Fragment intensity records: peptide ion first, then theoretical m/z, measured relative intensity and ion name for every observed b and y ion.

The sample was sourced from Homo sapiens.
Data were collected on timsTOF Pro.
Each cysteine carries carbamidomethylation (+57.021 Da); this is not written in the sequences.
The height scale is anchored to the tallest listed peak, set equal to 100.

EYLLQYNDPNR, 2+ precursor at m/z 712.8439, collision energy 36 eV
293.113,67.2% [b(2)];
386.215,76.6% [y(3)];
406.197,30.8% [b(3)];
501.242,43.8% [y(4)];
519.281,56.2% [b(4)];
615.284,33.8% [y(5)];
647.340,76.1% [b(5)];
778.348,92.0% [y(6)];
906.406,100.0% [y(7)];
1019.490,68.2% [y(8)];
1132.575,28.9% [y(9)];
1250.569,12.9% [b(10)];
1295.638,40.3% [y(10)]

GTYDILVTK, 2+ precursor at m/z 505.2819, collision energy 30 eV
248.160,42.0% [y(2)];
347.229,33.1% [y(3)];
437.167,49.0% [b(4)];
460.313,25.3% [y(4)];
573.397,25.7% [y(5)];
688.424,100.0% [y(6)];
851.487,59.1% [y(7)]

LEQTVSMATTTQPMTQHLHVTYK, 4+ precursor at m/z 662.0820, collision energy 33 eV
243.134,55.6% [b(2)];
310.176,71.3% [y(2)];
371.193,29.2% [b(3)];
411.224,29.6% [y(3)];
472.240,30.9% [b(4)];
510.292,31.4% [y(4)];
513.280,33.2% [y(8)++];
571.309,25.6% [b(5)];
629.324,43.0% [y(10)++];
647.351,28.2% [y(5)];
658.341,39.9% [b(6)];
677.850,100.0% [y(11)++];
760.435,72.2% [y(6)];
789.381,31.4% [b(7)];
792.404,24.2% [y(13)++];
842.927,52.0% [y(14)++];
860.418,34.5% [b(8)];
893.451,39.9% [y(15)++];
897.494,26.5% [y(7)];
928.970,39.9% [y(16)++];
943.443,42.2% [b(17)++];
961.466,27.3% [b(9)];
1025.553,26.9% [y(8)];
1038.006,27.3% [y(18)++];
1062.514,43.5% [b(10)];
1126.600,23.8% [y(9)];
1354.694,34.1% [y(11)]

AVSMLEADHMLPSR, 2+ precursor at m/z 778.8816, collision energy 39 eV
359.204,90.8% [y(3)];
389.185,32.4% [b(4)];
472.288,50.0% [y(4)];
502.269,26.3% [b(5)];
603.328,63.7% [y(5)];
631.312,17.9% [b(6)];
740.387,83.2% [y(6)];
817.376,34.0% [b(8)];
855.414,25.2% [y(7)];
926.451,100.0% [y(8)];
954.435,21.8% [b(9)];
1055.494,83.6% [y(9)];
1085.475,31.3% [b(10)];
1168.578,38.2% [y(10)];
1198.559,41.2% [b(11)];
1295.612,3.4% [b(12)];
1299.618,21.4% [y(11)];
1386.650,25.6% [y(12)]

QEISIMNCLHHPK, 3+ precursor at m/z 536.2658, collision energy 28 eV
244.166,24.2% [y(2)];
381.224,62.6% [y(3)];
453.224,47.8% [y(7)++];
458.225,89.0% [b(4)];
518.283,35.7% [y(4)];
518.744,78.6% [y(8)++];
575.286,50.0% [y(9)++];
618.802,62.1% [y(10)++];
631.367,31.9% [y(5)];
675.344,100.0% [y(11)++];
730.842,54.4% [b(12)++];
739.866,54.4% [y(12)++];
791.398,56.6% [y(6)];
816.392,38.5% [b(7)];
905.441,17.6% [y(7)];
976.423,12.6% [b(8)];
1036.482,18.1% [y(8)];
1089.507,26.4% [b(9)];
1149.566,46.7% [y(9)];
1236.598,15.9% [y(10)]

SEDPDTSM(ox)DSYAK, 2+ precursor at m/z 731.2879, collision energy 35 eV
332.109,100.0% [b(3)];
429.162,35.3% [b(4)];
583.272,42.6% [y(5)];
730.308,47.4% [y(6)];
732.268,47.9% [b(7)];
817.340,26.8% [y(7)];
918.387,20.0% [y(8)];
994.331,21.1% [b(9)];
1130.467,24.2% [y(10)];
1245.494,18.9% [y(11)]

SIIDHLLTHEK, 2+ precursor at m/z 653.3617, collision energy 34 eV
314.207,26.6% [b(3)];
413.214,100.0% [y(3)];
514.262,56.5% [y(4)];
566.293,24.5% [b(5)];
627.346,63.0% [y(5)];
679.377,40.2% [b(6)];
740.430,58.7% [y(6)];
792.461,25.0% [b(7)];
877.489,29.9% [y(7)];
893.509,28.8% [b(8)];
992.516,40.2% [y(8)];
1159.611,47.8% [b(10)]

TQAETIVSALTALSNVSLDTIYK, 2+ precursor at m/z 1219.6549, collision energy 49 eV
301.151,81.0% [b(3)];
423.260,63.3% [y(3)];
524.308,27.2% [y(4)];
531.241,100.0% [b(5)];
639.335,42.2% [y(5)];
644.325,55.1% [b(6)];
743.393,64.0% [b(7)];
752.419,8.2% [y(6)];
830.425,36.7% [b(8)];
839.451,46.3% [y(7)];
901.463,35.4% [b(9)];
938.519,31.3% [y(8)];
1014.547,29.2% [b(10)];
1052.562,52.4% [y(9)];
1139.594,63.3% [y(10)];
1252.678,70.8% [y(11)];
1299.715,89.8% [b(13)];
1386.747,32.6% [b(14)];
1424.763,39.5% [y(13)];
1537.847,65.3% [y(14)]

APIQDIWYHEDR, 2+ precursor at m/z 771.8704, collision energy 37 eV
410.240,56.7% [b(4)];
419.188,65.6% [y(3)];
525.267,62.4% [b(5)];
719.311,100.0% [y(5)];
905.390,36.3% [y(6)];
1133.501,49.0% [y(8)];
1261.560,55.4% [y(9)]

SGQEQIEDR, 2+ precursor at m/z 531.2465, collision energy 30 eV
273.119,66.2% [b(3)];
290.146,73.9% [y(2)];
419.188,88.7% [y(3)];
532.273,50.7% [y(4)];
643.305,72.6% [b(6)];
660.331,100.0% [y(5)];
789.374,52.8% [y(6)]

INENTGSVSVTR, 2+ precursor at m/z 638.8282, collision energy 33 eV
462.267,53.9% [y(4)];
561.336,36.5% [y(5)];
572.267,54.8% [b(5)];
648.367,100.0% [y(6)];
705.389,93.1% [y(7)];
806.437,49.6% [y(8)];
920.480,100.0% [y(9)];
1049.522,62.6% [y(10)];
1163.565,92.2% [y(11)]

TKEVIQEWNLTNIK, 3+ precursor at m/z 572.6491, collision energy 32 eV
230.150,72.7% [b(2)];
359.193,36.9% [b(3)];
374.240,44.3% [y(3)];
444.751,40.9% [y(7)++];
458.261,48.3% [b(4)];
475.287,30.7% [y(4)];
564.788,63.1% [b(9)++];
571.345,56.2% [b(5)];
588.372,21.0% [y(5)];
629.843,33.0% [y(10)++];
699.404,23.3% [b(6)];
702.414,100.0% [y(6)];
828.446,31.8% [b(7)];
888.494,31.2% [y(7)];
1014.525,34.7% [b(8)];
1017.536,26.7% [y(8)]

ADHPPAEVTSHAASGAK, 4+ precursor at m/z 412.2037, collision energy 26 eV
321.172,74.0% [y(7)++];
324.130,97.6% [b(3)];
362.203,75.6% [y(4)];
421.183,66.7% [b(4)];
433.241,66.7% [y(5)];
504.278,76.4% [y(6)];
589.273,44.7% [b(6)];
641.337,63.4% [y(7)];
718.315,44.7% [b(7)];
728.369,100.0% [y(8)];
730.368,65.0% [y(15)++];
750.347,37.4% [b(16)++];
829.416,82.1% [y(9)]

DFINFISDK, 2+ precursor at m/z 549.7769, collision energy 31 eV
262.140,30.0% [y(2)];
263.103,38.5% [b(2)];
349.172,23.4% [y(3)];
376.187,16.7% [b(3)];
462.256,17.9% [y(4)];
609.324,27.6% [y(5)];
723.367,66.9% [y(6)];
836.451,100.0% [y(7)]